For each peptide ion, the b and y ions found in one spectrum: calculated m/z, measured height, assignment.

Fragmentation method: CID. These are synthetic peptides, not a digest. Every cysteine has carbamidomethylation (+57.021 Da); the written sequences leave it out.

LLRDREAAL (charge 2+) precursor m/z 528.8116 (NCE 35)
peak 203.139 I=3 [y2]
peak 227.175 I=1 [b2]
peak 249.655 I=1 [b4^2+]
peak 274.176 I=1 [y3]
peak 280.164 I=1 [y5^2+]
peak 327.706 I=4 [b5^2+]
peak 337.677 I=1 [y6^2+]
peak 383.277 I=4 [b3]
peak 392.227 I=11 [b6^2+]
peak 403.219 I=1 [y4]
peak 415.728 I=5 [y7^2+]
peak 427.746 I=8 [b7^2+]
peak 463.264 I=13 [b8^2+]
peak 472.270 I=100 [y8^2+]
peak 498.303 I=20 [b4]
peak 559.320 I=17 [y5]
peak 654.405 I=1 [b5]
peak 674.347 I=6 [y6]
peak 783.447 I=1 [b6]
peak 830.448 I=1 [y7]
peak 854.484 I=1 [b7]
peak 925.521 I=1 [b8]
peak 943.532 I=1 [y8]

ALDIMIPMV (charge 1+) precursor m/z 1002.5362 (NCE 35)
peak 300.155 I=1 [b3]
peak 346.180 I=3 [y3]
peak 413.239 I=8 [b4]
peak 459.264 I=3 [y4]
peak 544.280 I=33 [b5]
peak 590.304 I=1 [y5]
peak 657.364 I=100 [b6]
peak 703.388 I=1 [y6]
peak 754.417 I=4 [b7]
peak 818.415 I=1 [y7]
peak 885.457 I=23 [b8]
peak 931.499 I=1 [y8]

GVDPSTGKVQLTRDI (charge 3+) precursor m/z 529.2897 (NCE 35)
peak 157.097 I=3 [b2]
peak 202.119 I=1 [y3^2+]
peak 247.129 I=1 [y2]
peak 272.124 I=12 [b3]
peak 309.184 I=1 [y5^2+]
peak 369.177 I=1 [b4]
peak 371.690 I=1 [b8^2+]
peak 373.214 I=1 [y6^2+]
peak 403.230 I=1 [y3]
peak 421.224 I=1 [b9^2+]
peak 422.748 I=1 [y7^2+]
peak 456.209 I=1 [b5]
peak 485.254 I=4 [b10^2+]
peak 486.795 I=1 [y8^2+]
peak 504.278 I=3 [y4]
peak 515.306 I=4 [y9^2+]
peak 541.796 I=2 [b11^2+]
peak 557.257 I=2 [b6]
peak 565.830 I=5 [y10^2+]
peak 592.320 I=1 [b12^2+]
peak 609.346 I=5 [y11^2+]
peak 614.278 I=1 [b7]
peak 617.362 I=4 [y5]
peak 657.872 I=63 [y12^2+]
peak 670.370 I=1 [b13^2+]
peak 715.386 I=100 [y13^2+]
peak 727.884 I=1 [b14^2+]
peak 742.373 I=1 [b8]
peak 745.420 I=1 [y6]
peak 764.920 I=1 [y14^2+]
peak 841.441 I=1 [b9]
peak 844.489 I=1 [y7]
peak 969.500 I=1 [b10]
peak 972.584 I=1 [y8]
peak 1029.605 I=1 [y9]
peak 1082.584 I=1 [b11]

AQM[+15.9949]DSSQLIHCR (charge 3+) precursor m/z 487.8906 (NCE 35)
peak 168.078 I=1 [y2^2+]
peak 175.119 I=1 [y1]
peak 200.103 I=8 [b2]
peak 236.608 I=1 [y3^2+]
peak 293.150 I=1 [y4^2+]
peak 335.150 I=2 [y2]
peak 347.138 I=1 [b3]
peak 349.692 I=1 [y5^2+]
peak 413.721 I=1 [y6^2+]
peak 457.237 I=2 [y7^2+]
peak 462.165 I=1 [b4]
peak 472.209 I=7 [y3]
peak 500.753 I=4 [y8^2+]
peak 549.197 I=1 [b5]
peak 558.267 I=12 [y9^2+]
peak 564.261 I=1 [b10^2+]
peak 585.293 I=4 [y4]
peak 631.784 I=100 [y10^2+]
peak 636.229 I=1 [b6]
peak 644.276 I=1 [b11^2+]
peak 695.814 I=1 [y11^2+]
peak 698.377 I=2 [y5]
peak 764.288 I=2 [b7]
peak 826.435 I=1 [y6]
peak 877.372 I=1 [b8]
peak 913.467 I=1 [y7]
peak 990.456 I=1 [b9]
peak 1000.499 I=1 [y8]
peak 1115.526 I=1 [y9]

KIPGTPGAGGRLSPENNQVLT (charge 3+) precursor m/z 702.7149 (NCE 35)
peak 233.150 I=6 [y2]
peak 242.186 I=3 [b2]
peak 249.158 I=1 [b5^2+]
peak 326.195 I=1 [b7^2+]
peak 332.218 I=1 [y3]
peak 339.239 I=1 [b3]
peak 361.713 I=1 [b8^2+]
peak 390.224 I=1 [b9^2+]
peak 396.261 I=1 [b4]
peak 418.735 I=1 [b10^2+]
peak 460.277 I=1 [y4]
peak 496.785 I=1 [b11^2+]
peak 497.308 I=2 [b5]
peak 553.327 I=6 [b12^2+]
peak 574.320 I=1 [y5]
peak 596.844 I=25 [b13^2+]
peak 635.841 I=1 [y11^2+]
peak 645.370 I=1 [b14^2+]
peak 688.362 I=2 [y6]
peak 709.891 I=2 [b15^2+]
peak 722.420 I=1 [b8]
peak 728.381 I=1 [y14^2+]
peak 756.892 I=1 [y15^2+]
peak 766.913 I=5 [b16^2+]
peak 779.441 I=1 [b9]
peak 805.418 I=2 [y16^2+]
peak 817.405 I=4 [y7]
peak 823.934 I=5 [b17^2+]
peak 836.462 I=1 [b10]
peak 855.942 I=1 [y17^2+]
peak 884.453 I=1 [y18^2+]
peak 887.963 I=41 [b18^2+]
peak 914.458 I=7 [y8]
peak 937.498 I=100 [b19^2+]
peak 989.521 I=1 [y20^2+]
peak 994.040 I=32 [b20^2+]
peak 1001.490 I=1 [y9]
peak 1105.648 I=1 [b12]
peak 1114.574 I=1 [y10]
peak 1192.680 I=1 [b13]
peak 1270.675 I=1 [y11]
peak 1289.732 I=1 [b14]
peak 1327.696 I=1 [y12]

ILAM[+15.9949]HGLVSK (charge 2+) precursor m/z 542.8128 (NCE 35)
peak 227.175 I=18 [b2]
peak 234.145 I=18 [y2]
peak 252.163 I=1 [y5^2+]
peak 298.213 I=8 [b3]
peak 320.692 I=3 [y6^2+]
peak 333.213 I=14 [y3]
peak 376.710 I=1 [b7^2+]
peak 394.210 I=8 [y7^2+]
peak 426.244 I=2 [b8^2+]
peak 429.729 I=89 [y8^2+]
peak 445.248 I=9 [b4]
peak 446.297 I=12 [y4]
peak 469.760 I=3 [b9^2+]
peak 486.271 I=69 [y9^2+]
peak 503.319 I=28 [y5]
peak 582.307 I=10 [b5]
peak 639.328 I=5 [b6]
peak 640.378 I=36 [y6]
peak 752.412 I=19 [b7]
peak 787.413 I=24 [y7]
peak 851.481 I=42 [b8]
peak 858.450 I=100 [y8]
peak 938.513 I=10 [b9]
peak 971.534 I=3 [y9]

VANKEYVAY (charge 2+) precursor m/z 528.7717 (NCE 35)
peak 171.113 I=6 [b2]
peak 182.081 I=47 [y1]
peak 207.129 I=2 [b4^2+]
peak 253.118 I=46 [y2]
peak 285.156 I=2 [b3]
peak 352.187 I=6 [y3]
peak 353.182 I=1 [b6^2+]
peak 402.716 I=5 [b7^2+]
peak 413.251 I=4 [b4]
peak 438.235 I=55 [b8^2+]
peak 443.719 I=1 [y7^2+]
peak 479.237 I=2 [y8^2+]
peak 515.250 I=4 [y4]
peak 542.293 I=4 [b5]
peak 644.293 I=3 [y5]
peak 705.357 I=16 [b6]
peak 772.388 I=4 [y6]
peak 804.425 I=81 [b7]
peak 875.462 I=100 [b8]
peak 886.430 I=27 [y7]
peak 957.468 I=4 [y8]